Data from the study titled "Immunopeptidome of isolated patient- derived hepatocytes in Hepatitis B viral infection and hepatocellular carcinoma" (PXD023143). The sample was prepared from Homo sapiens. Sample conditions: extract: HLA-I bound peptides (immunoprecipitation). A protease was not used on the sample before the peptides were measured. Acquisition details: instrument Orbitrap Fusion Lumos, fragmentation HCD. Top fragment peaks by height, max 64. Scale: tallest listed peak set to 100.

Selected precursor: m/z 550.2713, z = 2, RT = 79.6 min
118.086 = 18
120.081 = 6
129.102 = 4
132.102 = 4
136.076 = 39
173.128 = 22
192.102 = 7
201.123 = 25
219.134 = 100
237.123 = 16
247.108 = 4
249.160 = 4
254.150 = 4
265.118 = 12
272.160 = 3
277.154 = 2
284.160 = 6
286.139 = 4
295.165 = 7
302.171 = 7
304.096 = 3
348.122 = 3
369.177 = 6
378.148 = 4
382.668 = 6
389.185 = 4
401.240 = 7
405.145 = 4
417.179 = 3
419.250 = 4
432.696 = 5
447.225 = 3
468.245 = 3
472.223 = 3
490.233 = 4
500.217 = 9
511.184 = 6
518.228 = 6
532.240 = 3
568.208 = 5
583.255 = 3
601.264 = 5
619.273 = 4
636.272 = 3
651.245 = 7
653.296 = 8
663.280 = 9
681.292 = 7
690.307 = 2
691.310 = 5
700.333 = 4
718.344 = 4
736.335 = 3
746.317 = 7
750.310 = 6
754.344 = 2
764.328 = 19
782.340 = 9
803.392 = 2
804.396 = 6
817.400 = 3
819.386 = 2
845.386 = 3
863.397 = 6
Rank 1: YTMDGITVTV [near certain, 99%]
Bond coverage: 7 of 9
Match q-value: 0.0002
From protein: Cytochrome P450 2E1 (CYP2E1, P05181)
Position in protein: 284-293
Observed mass: 1098.528 Da
Stretches of unproven order: Y1-T2, M3-D4
Fragment assignments: 118.086 y1, 219.134 y2, 419.250 y4, 265.118 b2, 511.184 b4, 568.208 b5, 681.292 b6, 782.340 b7, 201.123 y2-H2O, 401.240 y4-H2O, 247.108 b2-H2O, 378.148 b3-H2O, 663.280 b6-H2O, 764.328 b7-H2O, 863.397 b8-H2O, 237.123 a2, 653.296 a6, 754.344 a7, 254.150 internal GIT-H2O, 272.160 internal GIT, 284.160 internal TVT-H2O, 286.139 internal DGI, 302.171 internal TVT, 304.096 internal MDG, 348.122 internal TMD, 405.145 internal TMDG, 417.179 internal MDGI, 136.076 imm Y